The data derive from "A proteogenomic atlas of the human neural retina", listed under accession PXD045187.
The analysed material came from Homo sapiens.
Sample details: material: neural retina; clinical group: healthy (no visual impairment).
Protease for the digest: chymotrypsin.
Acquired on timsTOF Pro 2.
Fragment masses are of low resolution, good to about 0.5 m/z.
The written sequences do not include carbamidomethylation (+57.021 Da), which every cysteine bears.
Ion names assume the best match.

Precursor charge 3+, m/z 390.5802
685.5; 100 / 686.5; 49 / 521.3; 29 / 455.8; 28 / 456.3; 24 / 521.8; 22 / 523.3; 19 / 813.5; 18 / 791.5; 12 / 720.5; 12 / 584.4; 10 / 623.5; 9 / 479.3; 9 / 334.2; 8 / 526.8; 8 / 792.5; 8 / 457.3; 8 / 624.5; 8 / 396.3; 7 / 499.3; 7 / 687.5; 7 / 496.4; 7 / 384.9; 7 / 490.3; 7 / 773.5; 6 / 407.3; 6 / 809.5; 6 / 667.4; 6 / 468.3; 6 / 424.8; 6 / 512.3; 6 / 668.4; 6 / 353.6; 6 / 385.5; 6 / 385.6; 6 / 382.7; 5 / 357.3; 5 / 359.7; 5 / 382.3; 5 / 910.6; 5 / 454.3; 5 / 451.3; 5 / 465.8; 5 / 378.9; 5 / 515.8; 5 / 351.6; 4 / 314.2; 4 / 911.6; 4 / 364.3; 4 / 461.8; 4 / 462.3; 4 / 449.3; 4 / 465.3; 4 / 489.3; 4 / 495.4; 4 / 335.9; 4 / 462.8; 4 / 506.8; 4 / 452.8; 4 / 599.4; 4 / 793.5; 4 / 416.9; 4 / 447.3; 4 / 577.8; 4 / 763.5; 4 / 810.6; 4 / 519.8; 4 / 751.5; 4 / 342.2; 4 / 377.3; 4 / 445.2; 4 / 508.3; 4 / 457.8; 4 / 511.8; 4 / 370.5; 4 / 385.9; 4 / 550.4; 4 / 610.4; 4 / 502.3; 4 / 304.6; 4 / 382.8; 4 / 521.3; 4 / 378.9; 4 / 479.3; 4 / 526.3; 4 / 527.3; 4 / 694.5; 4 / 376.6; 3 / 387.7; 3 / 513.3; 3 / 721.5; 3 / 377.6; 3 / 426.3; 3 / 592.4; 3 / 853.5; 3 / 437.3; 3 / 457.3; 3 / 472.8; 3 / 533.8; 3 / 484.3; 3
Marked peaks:
685.5: y6
813.5: y7 +Q
521.3: y9^2 +KV
357.3: b3 +EKV
910.6: b8
455.8: b8^2
686.5: y6+i
Match: EKVQINVVKL
Confidence in the match: 75%
Neutral mass: 1168.719 Da